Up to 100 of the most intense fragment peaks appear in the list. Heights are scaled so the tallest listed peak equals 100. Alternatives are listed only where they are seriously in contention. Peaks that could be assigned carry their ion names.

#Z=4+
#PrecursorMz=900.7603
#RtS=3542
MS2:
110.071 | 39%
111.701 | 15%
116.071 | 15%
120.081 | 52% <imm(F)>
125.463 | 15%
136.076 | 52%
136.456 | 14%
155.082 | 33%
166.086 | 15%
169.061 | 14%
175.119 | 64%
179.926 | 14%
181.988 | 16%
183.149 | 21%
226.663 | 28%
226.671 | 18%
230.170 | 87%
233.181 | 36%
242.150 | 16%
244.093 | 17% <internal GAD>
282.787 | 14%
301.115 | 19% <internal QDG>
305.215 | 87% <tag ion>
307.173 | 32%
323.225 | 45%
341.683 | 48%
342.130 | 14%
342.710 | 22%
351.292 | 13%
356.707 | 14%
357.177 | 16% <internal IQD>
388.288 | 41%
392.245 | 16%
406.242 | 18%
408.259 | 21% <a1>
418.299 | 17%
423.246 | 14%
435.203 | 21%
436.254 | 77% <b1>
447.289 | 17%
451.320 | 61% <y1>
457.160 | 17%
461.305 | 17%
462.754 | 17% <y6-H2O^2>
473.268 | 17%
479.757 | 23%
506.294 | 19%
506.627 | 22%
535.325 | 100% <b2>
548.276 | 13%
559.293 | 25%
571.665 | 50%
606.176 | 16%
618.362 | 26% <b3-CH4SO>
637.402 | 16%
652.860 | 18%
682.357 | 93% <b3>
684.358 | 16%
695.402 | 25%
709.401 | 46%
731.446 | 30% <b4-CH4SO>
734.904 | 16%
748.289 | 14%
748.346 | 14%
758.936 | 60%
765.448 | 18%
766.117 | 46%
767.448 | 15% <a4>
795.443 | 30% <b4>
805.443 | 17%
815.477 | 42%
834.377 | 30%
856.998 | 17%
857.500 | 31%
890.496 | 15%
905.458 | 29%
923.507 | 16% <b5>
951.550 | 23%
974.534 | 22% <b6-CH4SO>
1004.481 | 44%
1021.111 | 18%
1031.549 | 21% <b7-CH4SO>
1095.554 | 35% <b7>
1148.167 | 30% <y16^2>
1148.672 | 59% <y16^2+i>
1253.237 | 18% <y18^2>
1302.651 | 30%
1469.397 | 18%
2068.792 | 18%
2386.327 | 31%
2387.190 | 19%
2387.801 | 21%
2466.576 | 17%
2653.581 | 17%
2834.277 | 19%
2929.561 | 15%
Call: (tmtpro)-MVM(ox)IQDGPLPTGADK(tmtpro)PLRITGDAFK(tmtpro)
How sure: probable
Close rivals: none found
Calculated mass: 3599.0037 Da
Share of listed intensity explained: 32%
Bonds covered: 8 of 24
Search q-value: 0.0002
Protein: Far upstream element-binding protein 3 (FUBP3, Q96I24)
Location: 196-220
Stretches of unproven order: D6-G7, P8-L9, P10-F24

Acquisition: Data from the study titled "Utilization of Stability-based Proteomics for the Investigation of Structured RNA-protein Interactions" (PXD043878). The sample analysed here came from Homo sapiens. LNCaP nuclear lysates treated with RNA ligands; SPROX, TPP or triple helix pulldown; iFASP digestion, TMT 16-plex labelling, offline C18 cleanup; LC-MS/MS on Orbitrap Exploris 480. Experimental condition: strain: LNCaP; material: nuclear lysate. Digestion of the proteins employed trypsin. The mass spectrometer used was Orbitrap Exploris 480, with HCD as the fragmentation method.